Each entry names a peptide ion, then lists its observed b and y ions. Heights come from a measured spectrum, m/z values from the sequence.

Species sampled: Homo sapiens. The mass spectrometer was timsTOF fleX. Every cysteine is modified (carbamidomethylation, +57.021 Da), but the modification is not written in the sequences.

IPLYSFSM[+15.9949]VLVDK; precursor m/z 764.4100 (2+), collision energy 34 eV
262.140:999 y2
324.228:630 b3
361.208:521 y3
474.292:869 y4
487.292:597 b4
573.361:815 y5
574.324:662 b5
721.392:478 b6
807.428:662 y7
808.424:543 b7
954.496:228 y8
955.459:489 b8
1041.529:934 y9
1054.528:554 b9
1167.612:445 b10
1204.592:489 y10
1317.676:282 y11
1414.729:326 y12

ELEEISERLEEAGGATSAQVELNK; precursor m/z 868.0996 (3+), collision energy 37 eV
261.156:412 y2
372.177:376 b3
495.267:999 y9(2+)
501.219:422 b4
503.282:422 y4
550.285:687 b9(2+)
559.296:715 y11(2+)
602.351:394 y5
614.303:220 b5
614.806:687 b10(2+)
679.328:724 b11(2+)
701.335:293 b6
714.846:495 b12(2+)
730.409:257 y6
743.357:889 b13(2+)
752.368:376 y15(2+)
771.868:376 b14(2+)
801.446:669 y7
807.386:486 b15(2+)
808.910:412 y16(2+)
857.910:605 b16(2+)
888.479:632 y8
936.945:82 b18(2+)
986.479:733 b8
989.526:550 y9
994.998:229 y19(2+)
1000.974:843 b19(2+)
1050.508:339 b20(2+)
1051.540:522 y20(2+)
1060.563:183 y10
1099.563:385 b9
1115.030:559 b21(2+)
1117.585:541 y11
1171.572:284 b22(2+)
1174.606:724 y12
1180.582:871 y22(2+)
1228.593:183 b23(2+)
1228.606:82 b10
1245.643:92 y13
1357.648:367 b11

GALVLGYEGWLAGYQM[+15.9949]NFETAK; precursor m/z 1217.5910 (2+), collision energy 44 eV
242.150:345 b3
341.218:666 b4
448.240:119 y4
454.302:701 b5
511.324:571 b6
595.309:404 y5
674.387:559 b7
709.352:701 y6
803.430:500 b8
856.387:666 y7
860.451:285 b9
984.445:975 y8
1046.531:452 b10
1159.615:392 b11
1204.530:143 y10
1230.652:214 b12
1275.567:999 y11
1388.651:226 y12
1450.737:523 b14
1574.731:309 y13
1631.752:630 y14

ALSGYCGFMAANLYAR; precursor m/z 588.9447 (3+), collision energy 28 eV
409.219:787 y3
522.303:91 y4
636.346:131 y5
652.276:565 b6
707.383:767 y6
709.297:616 b7
778.421:919 y7
847.395:858 y15(2+)
856.366:424 b8
909.461:999 y8
987.406:494 b9
1056.530:202 y9
1058.443:535 b10
1113.551:111 y10

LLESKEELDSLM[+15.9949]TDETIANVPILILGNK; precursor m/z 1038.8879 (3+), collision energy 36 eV
855.985:898 y16(2+)
867.566:709 y8
1017.993:652 b18(2+)
1075.015:999 b19(2+)
1124.549:565 b20(2+)
1151.715:376 y11
1342.701:927 b24(2+)

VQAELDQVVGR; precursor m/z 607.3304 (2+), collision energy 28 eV
228.134:718 b2
299.171:614 b3
428.214:739 b4
430.277:999 y4
558.336:583 y5
656.325:364 b6
673.363:531 y6
786.447:843 y7
883.452:489 b8
915.489:583 y8
982.520:239 b9
986.527:884 y9

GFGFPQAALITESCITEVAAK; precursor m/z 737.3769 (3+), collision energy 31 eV
409.187:544 b4
618.346:744 y6
705.336:344 b7
717.879:999 y13(2+)
776.373:355 b8
889.457:555 b9
891.460:200 y8
901.472:255 y17(2+)
978.492:411 y9
1103.588:411 b11
1107.535:488 y10

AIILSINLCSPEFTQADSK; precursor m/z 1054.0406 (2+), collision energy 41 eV
411.297:693 b4
498.329:519 b5
548.267:813 y5
611.413:746 b6
649.315:813 y6
725.456:999 b7
838.540:759 b8
998.570:306 b9
1022.479:559 y9
1109.511:320 y10
1269.542:893 y11

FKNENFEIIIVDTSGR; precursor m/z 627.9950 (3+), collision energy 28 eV
420.220:378 y4
455.209:692 b7(2+)
511.751:542 b8(2+)
535.247:450 y5
625.343:342 y11(2+)
633.299:364 b5
634.315:357 y6
747.400:999 y7
780.367:378 b6
860.484:478 y8
909.410:143 b7
973.568:350 y9
1022.494:421 b8
1135.578:457 b9
1248.662:178 b10

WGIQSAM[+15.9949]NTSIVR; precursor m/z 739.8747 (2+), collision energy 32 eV
274.187:960 y2
836.429:548 y7
904.398:196 b8
907.467:999 y8
994.499:411 y9
1122.557:607 y10

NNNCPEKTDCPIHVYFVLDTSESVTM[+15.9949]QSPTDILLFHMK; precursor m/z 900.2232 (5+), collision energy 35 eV
503.167:663 b4
675.365:459 y5
788.449:631 y6
788.897:475 y13(2+)
839.421:459 y14(2+)
888.955:336 y15(2+)
921.898:410 b15(2+)
932.471:500 y16(2+)
996.992:663 y17(2+)
1040.508:377 y18(2+)
1044.967:999 b17(2+)
1101.509:385 b18(2+)
1117.607:246 y9
1148.545:647 y20(2+)
1159.022:74 b19(2+)
1209.546:581 b20(2+)
1317.584:279 b22(2+)

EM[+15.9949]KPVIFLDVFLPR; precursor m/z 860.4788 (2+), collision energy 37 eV
631.393:999 y5
714.385:753 b6
746.420:180 y6
859.504:590 y7
861.454:950 b7
1006.572:868 y8
1218.724:540 y10
1315.777:491 y11

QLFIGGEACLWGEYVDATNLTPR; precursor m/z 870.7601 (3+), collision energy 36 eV
272.172:488 y2
373.219:848 y3
389.218:616 b3
444.233:964 y8(2+)
486.303:639 y4
493.767:558 y9(2+)
502.302:511 b4
559.324:639 b5
575.299:337 y10(2+)
600.346:802 y5
639.820:372 y11(2+)
668.331:674 y12(2+)
701.394:685 y6
745.388:755 b7
761.370:999 y13(2+)
772.431:221 y7
816.425:465 b8
817.912:604 y14(2+)
887.458:988 y8
976.456:476 b9
986.527:639 y9
1089.540:592 b10
1111.531:767 y20(2+)
1149.590:627 y10
1185.065:453 y21(2+)
1275.619:383 b11
1278.632:372 y11
1332.641:918 b12
1335.654:523 y12
1461.683:523 b13
1624.746:383 b14